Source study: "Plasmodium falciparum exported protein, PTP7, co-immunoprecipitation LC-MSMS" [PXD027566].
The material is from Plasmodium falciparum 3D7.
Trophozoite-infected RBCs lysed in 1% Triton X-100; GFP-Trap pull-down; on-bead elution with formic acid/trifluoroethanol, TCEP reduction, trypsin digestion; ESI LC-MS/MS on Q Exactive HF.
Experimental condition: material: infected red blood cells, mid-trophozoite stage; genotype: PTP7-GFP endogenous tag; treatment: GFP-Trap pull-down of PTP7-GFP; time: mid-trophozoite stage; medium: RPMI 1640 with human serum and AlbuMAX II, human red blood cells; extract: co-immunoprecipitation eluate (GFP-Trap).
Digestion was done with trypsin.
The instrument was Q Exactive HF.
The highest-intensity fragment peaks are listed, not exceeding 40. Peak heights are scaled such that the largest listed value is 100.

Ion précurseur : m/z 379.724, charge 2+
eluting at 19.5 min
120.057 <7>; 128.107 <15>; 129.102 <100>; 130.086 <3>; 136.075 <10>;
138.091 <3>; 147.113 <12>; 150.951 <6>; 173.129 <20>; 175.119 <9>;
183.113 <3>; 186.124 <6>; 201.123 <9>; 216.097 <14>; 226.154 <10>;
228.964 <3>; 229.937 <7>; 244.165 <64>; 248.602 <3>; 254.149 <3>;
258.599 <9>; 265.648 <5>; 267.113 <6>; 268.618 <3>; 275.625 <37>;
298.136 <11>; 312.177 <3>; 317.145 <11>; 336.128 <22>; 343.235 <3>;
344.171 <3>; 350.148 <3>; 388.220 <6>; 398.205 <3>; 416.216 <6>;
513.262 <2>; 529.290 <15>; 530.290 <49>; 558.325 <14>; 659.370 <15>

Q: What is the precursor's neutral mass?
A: 757.433 Da = 2 × (m/z − 1.00728).

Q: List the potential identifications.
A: VTTNVPK [98%]

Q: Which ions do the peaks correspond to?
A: 129.102 [y1-H2O], 244.165 [y2], 173.129 [a2], 659.370 [y6], 558.325 [y5], 147.113 [y1], 317.145 [int TTN], 226.154 [y2-H2O], 201.123 [b2], 416.216 [b4], 388.220 [a4], 398.205 [b4-H2O], 343.235 [y3], 130.086 [y1-NH3], 183.113 [b2-H2O]

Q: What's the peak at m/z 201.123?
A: At m/z 201.123 the ion is b2, which denotes the first 2 residues (VT), charge 1+.